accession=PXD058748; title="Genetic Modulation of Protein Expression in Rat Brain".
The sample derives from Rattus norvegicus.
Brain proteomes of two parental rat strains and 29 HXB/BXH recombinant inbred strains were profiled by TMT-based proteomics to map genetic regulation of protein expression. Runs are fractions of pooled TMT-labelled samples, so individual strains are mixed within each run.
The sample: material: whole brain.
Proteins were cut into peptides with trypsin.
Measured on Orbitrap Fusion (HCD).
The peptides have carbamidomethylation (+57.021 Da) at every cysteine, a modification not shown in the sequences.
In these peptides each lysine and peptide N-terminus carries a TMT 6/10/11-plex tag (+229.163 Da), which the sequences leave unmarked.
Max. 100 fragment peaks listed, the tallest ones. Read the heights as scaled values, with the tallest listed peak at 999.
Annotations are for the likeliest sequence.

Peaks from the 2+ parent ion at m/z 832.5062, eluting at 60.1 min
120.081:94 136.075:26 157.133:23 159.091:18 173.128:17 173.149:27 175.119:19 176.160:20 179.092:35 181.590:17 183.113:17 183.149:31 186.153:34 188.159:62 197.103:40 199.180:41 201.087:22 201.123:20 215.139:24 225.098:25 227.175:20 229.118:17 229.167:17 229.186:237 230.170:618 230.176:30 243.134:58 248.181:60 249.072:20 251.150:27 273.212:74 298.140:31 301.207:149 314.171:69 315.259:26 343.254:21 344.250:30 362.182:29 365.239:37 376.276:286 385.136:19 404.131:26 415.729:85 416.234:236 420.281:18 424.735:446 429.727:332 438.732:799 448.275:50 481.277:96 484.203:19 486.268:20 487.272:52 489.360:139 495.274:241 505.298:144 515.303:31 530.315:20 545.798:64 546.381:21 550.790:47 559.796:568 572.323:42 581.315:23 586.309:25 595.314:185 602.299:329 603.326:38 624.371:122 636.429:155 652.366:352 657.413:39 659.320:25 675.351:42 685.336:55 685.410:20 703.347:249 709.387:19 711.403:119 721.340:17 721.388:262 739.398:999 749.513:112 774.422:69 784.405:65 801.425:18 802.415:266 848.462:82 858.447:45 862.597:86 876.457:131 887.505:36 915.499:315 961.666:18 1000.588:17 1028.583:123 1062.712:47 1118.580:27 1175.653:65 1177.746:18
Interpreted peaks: 376.276 y(1), 489.360 y(2), 636.429 y(3), 749.513 y(4), 862.597 y(5), 961.666 y(6), 1062.712 y(7), 1177.746 y(8), 301.207 b(1), 416.234 b(2), 487.272 b(3), 602.299 b(4), 703.347 b(5), 802.415 b(6), 915.499 b(7), 1028.583 b(8), 1175.653 b(9), 685.336 b(5)-H2O, 784.405 b(6)-H2O, 273.212 a(1), 675.351 a(5), 774.422 a(6), 887.505 a(7), 1000.588 a(8), 120.081 imm. F, 230.170 whole tag
Call: ADADTVLLFLK
Certainty: 0.99
Mods: only the fixed ones; Chemical formula: C72[13C]8H132N14[15N]2O21; Monoisotopic mass: 1662.9962 Da; Mass error: +1.0 ppm; Matched intensity: 35%; Bond coverage: 10 of 10; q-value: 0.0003; Precursor neutral mass: 1662.998 Da; Order not shown by the fragments: none